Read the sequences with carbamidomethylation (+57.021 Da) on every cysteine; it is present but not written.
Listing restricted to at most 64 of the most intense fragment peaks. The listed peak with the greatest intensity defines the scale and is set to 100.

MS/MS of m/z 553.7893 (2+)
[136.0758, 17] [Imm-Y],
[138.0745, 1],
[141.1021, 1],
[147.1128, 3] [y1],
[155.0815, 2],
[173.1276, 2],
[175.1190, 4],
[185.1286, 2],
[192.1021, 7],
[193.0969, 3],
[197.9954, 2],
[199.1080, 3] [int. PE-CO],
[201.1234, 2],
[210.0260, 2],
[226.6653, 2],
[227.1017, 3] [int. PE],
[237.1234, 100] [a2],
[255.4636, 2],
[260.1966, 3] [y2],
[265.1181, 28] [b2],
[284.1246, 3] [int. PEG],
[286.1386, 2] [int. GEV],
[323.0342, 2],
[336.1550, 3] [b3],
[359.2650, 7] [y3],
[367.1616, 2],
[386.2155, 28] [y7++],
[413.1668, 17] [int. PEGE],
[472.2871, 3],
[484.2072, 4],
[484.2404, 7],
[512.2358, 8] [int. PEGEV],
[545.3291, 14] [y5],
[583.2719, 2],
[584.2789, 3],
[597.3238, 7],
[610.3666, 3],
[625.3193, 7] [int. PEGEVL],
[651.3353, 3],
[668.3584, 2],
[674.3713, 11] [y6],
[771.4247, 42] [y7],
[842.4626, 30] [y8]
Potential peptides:
1. TYAPEGEVLK [0.99]
PTMs: none
Mass error: -1.3 ppm
Share of listed intensity explained: 83%
Bonds covered: 7 of 9
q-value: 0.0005
Protein match: Sarcoplasmic/endoplasmic reticulum calcium ATPase 1 (Atp2a1, Q8R429)
Location: 388-397
Species: Mus musculus
Observed mass: 1105.564 Da
Specificity: one end was not made by the enzyme
Order not fixed by the main ion series: T1-Y2, G6-E7

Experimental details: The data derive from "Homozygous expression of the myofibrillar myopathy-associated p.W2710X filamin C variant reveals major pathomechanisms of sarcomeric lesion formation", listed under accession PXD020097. The origin of the sample is Mus musculus. Laser microdissection of type I and II soleus fiber sarcoplasm; formic acid lysis, reduction/alkylation, tryptic digestion; ~200 ng peptides on UltiMate 3000 nano LC coupled to Q Exactive, label-free DDA; Mascot search, spectral counting. The sample: material: soleus muscle fiber sarcoplasm, laser-microdissected; extract: tryptic digest. Protease used: trypsin. Analysis was carried out on Q Exactive.